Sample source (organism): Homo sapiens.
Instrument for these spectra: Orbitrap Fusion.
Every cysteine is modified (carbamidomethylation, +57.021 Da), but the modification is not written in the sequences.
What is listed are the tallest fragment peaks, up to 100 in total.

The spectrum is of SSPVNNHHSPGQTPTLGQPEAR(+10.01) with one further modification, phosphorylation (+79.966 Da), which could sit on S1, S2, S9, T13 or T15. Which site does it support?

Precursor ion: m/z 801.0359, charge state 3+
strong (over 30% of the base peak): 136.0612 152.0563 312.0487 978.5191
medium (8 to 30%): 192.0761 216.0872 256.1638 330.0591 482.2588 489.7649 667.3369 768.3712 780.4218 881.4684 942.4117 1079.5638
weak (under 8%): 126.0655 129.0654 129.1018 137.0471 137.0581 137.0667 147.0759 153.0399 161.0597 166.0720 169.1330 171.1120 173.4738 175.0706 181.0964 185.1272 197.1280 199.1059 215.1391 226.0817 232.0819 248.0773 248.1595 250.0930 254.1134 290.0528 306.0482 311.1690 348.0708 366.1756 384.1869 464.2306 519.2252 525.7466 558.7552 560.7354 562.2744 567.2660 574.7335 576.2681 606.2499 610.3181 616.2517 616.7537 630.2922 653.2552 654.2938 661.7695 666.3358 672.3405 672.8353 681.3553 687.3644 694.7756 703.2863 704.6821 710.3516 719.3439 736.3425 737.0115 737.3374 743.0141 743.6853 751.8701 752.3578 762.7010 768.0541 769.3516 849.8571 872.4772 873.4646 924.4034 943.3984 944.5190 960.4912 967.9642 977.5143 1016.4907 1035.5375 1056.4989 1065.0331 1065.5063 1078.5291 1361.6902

Result: site S9, SSPVNNHHS(+79.97)PGQTPTLGQPEAR(+10.01). Checked against y(13) 2+ at 681.3553, y(10) at 1079.5638 and y(13) at 1361.6902: S9 fits, no fit for T13. The evidence from y(9) 2+ at 489.7649, y(9) at 978.5191 and y(10) at 1079.5638 fits S9 and not T15. Checked against b(2) at 175.0706 and b(7) at 736.3425: S9 fits, no fit for S2.

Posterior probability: 99%
What each peak is: 147.08 [a(2)], 175.07 [b(2)], 185.13 [y(1)], 254.11 [b(3)-H2O], 256.16 [y(2)], 311.17 [PVN internal], 384.19 [PGQT internal], 482.26 [y(4)], 489.76 [y(9) 2+], 562.27 [PVNNH internal], 610.32 [y(5)], 653.26 [b(12)-NH3 2+], 661.77 [b(12) 2+], 667.34 [y(6)], 672.34 [y(13)-H2O 2+], 672.84 [y(13)-NH3 2+], 681.36 [y(13) 2+], 703.29 [b(13)-H2O 2+], 736.34 [b(7)], 743.01 [y(20) 3+], 768.37 [prec-H3PO4 3+], 780.42 [y(7)], 881.47 [y(8)], 942.41 [b(9)-H3PO4], 978.52 [y(9)], 1016.49 [y(19)-H3PO4 2+], 1065.03 [y(20)-H3PO4 2+], 1079.56 [y(10)], 1361.69 [y(13)]